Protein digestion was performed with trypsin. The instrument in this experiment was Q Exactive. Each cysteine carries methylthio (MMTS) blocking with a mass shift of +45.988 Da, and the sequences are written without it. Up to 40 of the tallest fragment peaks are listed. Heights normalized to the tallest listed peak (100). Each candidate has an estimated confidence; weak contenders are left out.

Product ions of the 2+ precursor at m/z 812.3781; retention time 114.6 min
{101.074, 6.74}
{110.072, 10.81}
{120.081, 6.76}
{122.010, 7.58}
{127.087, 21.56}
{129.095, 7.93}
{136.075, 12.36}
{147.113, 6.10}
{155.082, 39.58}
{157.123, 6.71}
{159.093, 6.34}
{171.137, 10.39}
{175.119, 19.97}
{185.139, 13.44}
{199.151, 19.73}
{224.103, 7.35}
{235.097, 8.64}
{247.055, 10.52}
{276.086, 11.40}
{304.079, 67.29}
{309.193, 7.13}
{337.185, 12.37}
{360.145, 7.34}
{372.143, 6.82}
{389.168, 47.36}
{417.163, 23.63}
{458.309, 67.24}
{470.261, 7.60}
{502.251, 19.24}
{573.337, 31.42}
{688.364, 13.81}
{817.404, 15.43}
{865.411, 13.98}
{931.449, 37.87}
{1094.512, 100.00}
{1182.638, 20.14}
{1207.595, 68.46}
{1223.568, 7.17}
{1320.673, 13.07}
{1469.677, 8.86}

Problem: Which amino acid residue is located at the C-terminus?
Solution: Residue: arginine (R).

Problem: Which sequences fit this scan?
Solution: GPCIIYNEDN[Deamidated]GIIR
Estimated confidence: almost certain
Alternatives: none

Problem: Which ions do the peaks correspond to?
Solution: 175.119 y1 | 458.309 y4 | 573.337 y5 | 688.364 y6 | 817.404 y7 | 931.449 y8 | 1094.512 y9 | 1207.595 y10 | 1320.673 y11 | 1469.677 y12 | 155.082 b2 | 304.079 b3 | 417.163 b4 | 127.087 a2 | 276.086 a3 | 389.168 a4 | 247.055 int. PC | 136.075 imm(Y)

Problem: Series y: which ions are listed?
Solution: y1, y4, y5, y6, y7, y8, y9, y10, y11 and y12.

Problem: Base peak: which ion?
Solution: m/z 1094.512: y9, the last 9 residues (YNEDNGIIR), charge 1+.

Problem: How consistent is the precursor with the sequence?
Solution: The calculated m/z equals 812.3789; accordingly, the error equals -1.0 ppm.